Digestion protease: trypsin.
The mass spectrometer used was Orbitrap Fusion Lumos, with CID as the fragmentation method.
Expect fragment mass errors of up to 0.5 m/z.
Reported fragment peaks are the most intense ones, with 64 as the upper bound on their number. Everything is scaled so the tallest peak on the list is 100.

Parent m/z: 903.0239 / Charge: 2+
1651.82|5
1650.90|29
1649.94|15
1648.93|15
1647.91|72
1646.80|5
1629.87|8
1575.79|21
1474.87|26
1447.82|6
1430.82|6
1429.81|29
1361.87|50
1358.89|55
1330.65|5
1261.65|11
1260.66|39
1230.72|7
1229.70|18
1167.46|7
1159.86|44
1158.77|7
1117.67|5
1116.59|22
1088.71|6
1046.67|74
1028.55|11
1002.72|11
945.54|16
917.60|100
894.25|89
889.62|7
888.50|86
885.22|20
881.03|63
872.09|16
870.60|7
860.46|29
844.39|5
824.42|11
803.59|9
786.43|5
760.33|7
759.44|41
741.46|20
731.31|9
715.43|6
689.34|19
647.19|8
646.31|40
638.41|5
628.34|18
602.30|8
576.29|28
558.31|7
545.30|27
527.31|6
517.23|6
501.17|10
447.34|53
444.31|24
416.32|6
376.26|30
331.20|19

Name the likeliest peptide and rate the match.
[TMT6plex]-TLTTLEGGNLEAK[TMT6plex] (99%)

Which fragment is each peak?
b1	331.20
y1	376.26
a2	416.32
b2	444.31
y2	447.34
a3	517.23
b3-H2O	527.31
b3	545.30
y3-H2O	558.31
y3	576.29
b4-H2O	628.34
b4	646.31
b4 isotope	647.19
y4	689.34
b5-H2O	741.46
b5	759.44
b5 isotope	760.33
y5-NH3	786.43
y5	803.59
y6	860.46
b6-H2O	870.60
b6	888.50
b6 isotope	889.62
precursor-H2O++	894.25
y7	917.60
b7	945.54
y8-H2O	1028.55
y8	1046.67
a9	1088.71
b9	1116.59
b9 isotope	1117.67
y9	1159.86
b10	1229.70
b10 isotope	1230.72
y10	1260.66
y10 isotope	1261.65
a11	1330.65
b11	1358.89
y11	1361.87
b12	1429.81
b12 isotope	1430.82
y12	1474.87

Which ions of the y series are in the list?
y1, y2, y3, y4, y5, y6, y7, y8, y9, y10, y11 and y12.

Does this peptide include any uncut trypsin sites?
None were missed.

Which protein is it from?
Lipocalin-1 (LCN1, P31025), residues 58 to 70.

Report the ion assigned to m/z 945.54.
The signal at m/z 945.54 corresponds to b7, namely the first 7 residues (TLTTLEG), charge 1+.